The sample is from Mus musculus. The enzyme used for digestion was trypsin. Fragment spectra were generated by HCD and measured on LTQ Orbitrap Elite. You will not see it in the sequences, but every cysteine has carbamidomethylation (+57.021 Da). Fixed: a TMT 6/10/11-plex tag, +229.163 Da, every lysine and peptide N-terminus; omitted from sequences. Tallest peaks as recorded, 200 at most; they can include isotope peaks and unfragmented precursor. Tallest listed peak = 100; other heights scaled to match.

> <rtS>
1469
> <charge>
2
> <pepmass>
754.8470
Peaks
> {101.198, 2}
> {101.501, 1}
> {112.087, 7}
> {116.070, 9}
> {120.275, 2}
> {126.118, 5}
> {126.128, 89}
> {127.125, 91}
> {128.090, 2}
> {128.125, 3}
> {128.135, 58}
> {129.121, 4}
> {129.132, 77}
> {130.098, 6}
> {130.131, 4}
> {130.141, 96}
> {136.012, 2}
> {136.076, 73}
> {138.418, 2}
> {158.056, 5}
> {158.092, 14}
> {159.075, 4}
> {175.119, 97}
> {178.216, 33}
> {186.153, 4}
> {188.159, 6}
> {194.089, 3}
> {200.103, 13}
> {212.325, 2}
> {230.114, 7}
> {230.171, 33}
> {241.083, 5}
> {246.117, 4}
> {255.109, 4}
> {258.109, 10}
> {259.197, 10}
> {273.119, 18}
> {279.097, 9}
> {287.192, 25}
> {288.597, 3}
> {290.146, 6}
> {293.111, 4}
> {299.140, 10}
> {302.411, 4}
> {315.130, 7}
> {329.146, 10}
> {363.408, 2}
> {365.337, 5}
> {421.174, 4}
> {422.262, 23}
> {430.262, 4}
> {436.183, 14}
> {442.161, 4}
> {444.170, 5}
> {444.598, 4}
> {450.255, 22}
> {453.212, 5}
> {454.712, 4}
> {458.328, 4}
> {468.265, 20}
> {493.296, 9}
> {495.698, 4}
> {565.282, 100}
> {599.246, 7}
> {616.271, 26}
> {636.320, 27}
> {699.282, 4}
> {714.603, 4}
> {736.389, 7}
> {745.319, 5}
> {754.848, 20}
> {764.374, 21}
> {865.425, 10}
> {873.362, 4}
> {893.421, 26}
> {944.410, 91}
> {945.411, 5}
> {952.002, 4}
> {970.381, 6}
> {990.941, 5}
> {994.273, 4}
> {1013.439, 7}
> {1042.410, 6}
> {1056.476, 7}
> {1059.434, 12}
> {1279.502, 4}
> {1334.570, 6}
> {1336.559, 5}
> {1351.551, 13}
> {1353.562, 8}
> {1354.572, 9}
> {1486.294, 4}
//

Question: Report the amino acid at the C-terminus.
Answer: Arginine (R).

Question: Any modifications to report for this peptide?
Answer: Yes, the peptide carries deamidation on N3.

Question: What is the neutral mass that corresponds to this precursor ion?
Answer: 1507.679 Da, where the mass equals 2 times (m/z − 1.00728).

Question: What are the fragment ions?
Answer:
175.119,y1 +R
290.146,y2 +D
453.212,y3 +Y
616.271,y4 +Y
745.319,y5 +E
873.362,y6 +Q
944.410,y7 +A
1059.434,y8 +N(deam)
287.192,b1 +G
450.255,b2 +Y
565.282,b3 +N(deam)
636.320,b4 +A
764.374,b5 +Q
893.421,b6 +E
1056.476,b7 +Y
1334.570,b9 +YD
158.092,y1-NH3
273.119,y2-NH3
436.183,y3-NH3
599.246,y4-NH3
1042.410,y8-NH3
259.197,a1
422.262,a2
865.425,a6
754.848,parent++
200.103,AQ internal
230.114,QE-CO internal
258.109,QE internal
279.097,YN(deam) internal
293.111,EY internal
315.130,N(deam)AQ internal
329.146,AQE internal
421.174,QEY internal
442.161,YYD internal
444.170,N(deam)AQE internal
112.087,imm. R-NH3
136.076,imm. Y
230.171,intact tag
126.118,reporter
126.128,reporter
127.125,reporter
128.125,reporter
128.135,reporter
129.132,reporter
130.131,reporter
130.141,reporter
945.411,y7 isotope

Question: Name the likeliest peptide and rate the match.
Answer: GYN(deam)AQEYYDR
Certainty: confident, 99%

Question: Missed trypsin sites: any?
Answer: None present.

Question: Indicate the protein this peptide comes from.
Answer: Glycogen phosphorylase, muscle form (Pygm, Q9WUB3), residues 726 to 735; number of other genes with the same peptide: 1.